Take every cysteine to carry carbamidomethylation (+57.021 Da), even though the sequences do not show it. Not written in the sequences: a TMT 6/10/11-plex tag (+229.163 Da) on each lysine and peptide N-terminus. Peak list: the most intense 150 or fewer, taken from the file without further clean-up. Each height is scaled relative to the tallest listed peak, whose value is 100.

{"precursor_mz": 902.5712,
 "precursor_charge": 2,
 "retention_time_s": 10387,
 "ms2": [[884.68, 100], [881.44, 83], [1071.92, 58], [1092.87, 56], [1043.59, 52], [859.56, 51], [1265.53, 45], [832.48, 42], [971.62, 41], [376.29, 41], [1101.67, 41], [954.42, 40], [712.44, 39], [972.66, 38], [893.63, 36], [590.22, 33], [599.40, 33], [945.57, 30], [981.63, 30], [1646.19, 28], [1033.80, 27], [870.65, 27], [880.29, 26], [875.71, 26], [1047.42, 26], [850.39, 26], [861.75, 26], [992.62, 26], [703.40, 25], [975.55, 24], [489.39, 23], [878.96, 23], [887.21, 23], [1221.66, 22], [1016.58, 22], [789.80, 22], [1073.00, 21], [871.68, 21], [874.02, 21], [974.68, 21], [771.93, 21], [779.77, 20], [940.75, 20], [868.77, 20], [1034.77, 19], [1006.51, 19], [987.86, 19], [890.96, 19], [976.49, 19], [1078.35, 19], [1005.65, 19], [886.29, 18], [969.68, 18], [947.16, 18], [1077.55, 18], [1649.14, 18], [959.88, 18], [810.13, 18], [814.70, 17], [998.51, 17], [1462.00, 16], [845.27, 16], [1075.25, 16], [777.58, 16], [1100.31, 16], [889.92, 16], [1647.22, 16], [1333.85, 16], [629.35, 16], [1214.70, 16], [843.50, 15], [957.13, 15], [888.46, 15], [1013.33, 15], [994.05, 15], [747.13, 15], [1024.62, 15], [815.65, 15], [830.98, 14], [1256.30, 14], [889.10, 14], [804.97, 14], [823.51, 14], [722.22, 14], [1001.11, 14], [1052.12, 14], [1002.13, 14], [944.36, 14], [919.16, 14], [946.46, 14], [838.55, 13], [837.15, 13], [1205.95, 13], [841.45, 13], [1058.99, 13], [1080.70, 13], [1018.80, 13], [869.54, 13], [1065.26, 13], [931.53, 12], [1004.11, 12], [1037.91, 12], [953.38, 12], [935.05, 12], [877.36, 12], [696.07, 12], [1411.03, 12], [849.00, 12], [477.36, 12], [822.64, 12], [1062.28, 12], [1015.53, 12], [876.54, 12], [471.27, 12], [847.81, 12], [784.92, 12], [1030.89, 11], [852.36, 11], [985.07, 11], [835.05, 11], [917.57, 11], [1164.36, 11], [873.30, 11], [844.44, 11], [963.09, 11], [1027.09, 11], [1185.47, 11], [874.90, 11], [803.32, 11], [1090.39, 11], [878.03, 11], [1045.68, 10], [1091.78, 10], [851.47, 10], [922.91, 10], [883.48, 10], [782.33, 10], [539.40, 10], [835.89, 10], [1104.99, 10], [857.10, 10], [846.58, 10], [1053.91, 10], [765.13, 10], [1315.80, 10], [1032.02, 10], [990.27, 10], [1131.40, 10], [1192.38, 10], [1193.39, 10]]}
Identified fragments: 376.29 y1, 489.39 y2, 832.48 y5, 945.57 y6, 1092.87 y7, 1333.85 y9, 1462.00 y10, 471.27 b2, 599.40 b3, 712.44 b4, 859.56 b5, 1101.67 b7, 1214.70 b8, 1315.80 b9, 893.63 parent-H2O^2+, 946.46 y6 13C
Top candidate: LQQIFIELTLK - 0.50; alternatively LQQLFIELTLK - 0.50

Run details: Taxonomy: Homo sapiens. Recorded for this sample: material: cells; health: high grade serous ovarian cancer; extract: acetyl-lysine peptide enrichment (acetylome); multiplexed conditions: cell line pairs (platinum-sensitive and resistant), carboplatin 8 h, 24 h or vehicle, plus bridge channel. The peptides come from proteins digested with trypsin. Fragment spectra were generated by CID and measured on Orbitrap Fusion. Low-resolution MS/MS; allow 0.5 m/z on fragment masses.